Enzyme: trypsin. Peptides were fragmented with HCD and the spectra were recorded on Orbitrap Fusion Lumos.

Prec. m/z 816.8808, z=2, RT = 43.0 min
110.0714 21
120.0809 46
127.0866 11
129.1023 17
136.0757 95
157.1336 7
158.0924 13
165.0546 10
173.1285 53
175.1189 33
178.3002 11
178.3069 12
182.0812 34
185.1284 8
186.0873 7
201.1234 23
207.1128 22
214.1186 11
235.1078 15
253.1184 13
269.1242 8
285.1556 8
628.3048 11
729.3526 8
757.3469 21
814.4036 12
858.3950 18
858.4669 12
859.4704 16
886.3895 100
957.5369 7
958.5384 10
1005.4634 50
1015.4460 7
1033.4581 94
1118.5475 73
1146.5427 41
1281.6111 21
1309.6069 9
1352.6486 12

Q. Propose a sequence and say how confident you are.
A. {"ERVNEEEFIYAAY": "near certain"}

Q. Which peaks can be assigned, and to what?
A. 182.08 (y1); 253.12 (y2); 1005.46 (y8); 628.30 (b5); 757.35 (b6); 886.39 (b7); 1033.46 (b8); 1146.54 (b9); 1309.61 (b10); 235.11 (y2-18); 858.40 (y7-18); 269.12 (b2-17); 1015.45 (b8-18); 729.35 (a6); 1118.55 (a9); 1281.61 (a10); 214.12 (internal VN); 120.08 (F immonium); 136.08 (Y immonium)

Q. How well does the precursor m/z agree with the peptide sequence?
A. Expected m/z 816.8807; deviation +0.2 ppm.